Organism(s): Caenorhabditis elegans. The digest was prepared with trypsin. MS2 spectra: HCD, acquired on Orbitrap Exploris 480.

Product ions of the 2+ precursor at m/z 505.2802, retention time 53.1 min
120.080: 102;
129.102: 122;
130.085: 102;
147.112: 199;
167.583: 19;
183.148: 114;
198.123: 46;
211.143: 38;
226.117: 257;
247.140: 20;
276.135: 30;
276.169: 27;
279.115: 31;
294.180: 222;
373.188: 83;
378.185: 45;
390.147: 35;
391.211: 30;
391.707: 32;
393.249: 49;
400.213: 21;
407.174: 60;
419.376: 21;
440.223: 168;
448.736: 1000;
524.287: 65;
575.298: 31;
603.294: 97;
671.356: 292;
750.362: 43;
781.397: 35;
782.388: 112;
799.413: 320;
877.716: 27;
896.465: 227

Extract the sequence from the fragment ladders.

The neutral mass calculated from the precursor m/z 505.2802 and charge 2+ is 1008.546 Da.

y-ion ladder, read starting at the C-terminus, from H2O plus a proton (19.018):
y1 147.112: +128.094 = K
y2 294.180: +147.068 = F
y3 393.249: +99.069 = V
y4 524.287: +131.038 = M
y5 671.356: +147.069 = F
y6 799.413: +128.057 = Q
y7 896.465: +97.052 = P
Subtract the last y ion from the whole peptide (MH+): 113.09 = L/I

The sequence assigned to this spectrum is LPQFMVFK, and its computed mass is 1008.547 Da. The masses do not tell L from I, so that choice is not read from the ladders.

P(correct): 0.99
Labelled peaks: 448.74: y7++, 799.41: y6+, 671.36: y5+, 226.12: internal-PQ, 896.47: y7+, 294.18: y2+, 147.11: y1+, 440.22: y7-NH3++, 129.10: y1-H2O+, 183.15: a2+, 782.39: y6-NH3+, 130.09: y1-NH3+, 120.08: F immonium, 603.29: internal-PQFMV, 373.19: internal-PQF, 524.29: y4+, 407.17: internal-QFM, 393.25: y3+, 198.12: internal-PQ-CO, 378.19: internal-FMV, 750.36: internal-PQFMVF, 211.14: b2+, 279.12: internal-FM, 276.14: internal-QF, 276.17: y2-H2O+, 400.21: y6++